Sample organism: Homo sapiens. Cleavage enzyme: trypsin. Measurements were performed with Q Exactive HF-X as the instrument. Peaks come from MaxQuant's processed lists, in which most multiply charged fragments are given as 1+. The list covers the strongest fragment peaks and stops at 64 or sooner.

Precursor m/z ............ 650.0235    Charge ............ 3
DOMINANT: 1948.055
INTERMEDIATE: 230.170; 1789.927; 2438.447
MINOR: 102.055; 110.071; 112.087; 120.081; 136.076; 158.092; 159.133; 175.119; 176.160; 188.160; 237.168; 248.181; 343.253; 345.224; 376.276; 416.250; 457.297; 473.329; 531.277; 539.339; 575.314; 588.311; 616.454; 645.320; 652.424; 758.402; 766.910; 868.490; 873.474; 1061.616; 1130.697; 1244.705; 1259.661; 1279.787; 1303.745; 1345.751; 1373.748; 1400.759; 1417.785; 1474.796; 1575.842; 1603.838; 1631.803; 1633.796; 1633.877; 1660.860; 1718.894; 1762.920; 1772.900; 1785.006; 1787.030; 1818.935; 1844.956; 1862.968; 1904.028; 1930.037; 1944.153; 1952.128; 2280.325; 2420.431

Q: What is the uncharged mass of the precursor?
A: 1947.049 Da, i.e. (m/z − 1.00728) × 3.

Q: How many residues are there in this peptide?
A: Length: 12 residues.

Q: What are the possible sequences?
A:
* (tmt)-WDNLEK(tmt)ETEGLR	99%

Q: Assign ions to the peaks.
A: [(102.06, "immonium E"), (112.09, "immonium R-NH3"), (158.09, "y1-NH3"), (175.12, "y1"), (230.17, "whole tag"), (345.22, "y3"), (416.25, "b1"), (531.28, "b2"), (575.31, "y5"), (645.32, "b3"), (758.40, "b4"), (766.91, "y11++"), (1061.62, "y7"), (1244.71, "b6"), (1303.75, "y9"), (1345.75, "a7"), (1373.75, "b7"), (1400.76, "y10-NH3"), (1417.79, "y10"), (1474.80, "b8"), (1575.84, "a9"), (1603.84, "b9"), (1660.86, "b10"), (1948.06, "parent")]

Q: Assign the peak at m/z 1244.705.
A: m/z 1244.705 corresponds to b6, i.e. the first 6 residues (WDNLEK), charge 1+.

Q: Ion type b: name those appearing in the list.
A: b1, b2, b3, b4, b6, b7, b8, b9 and b10.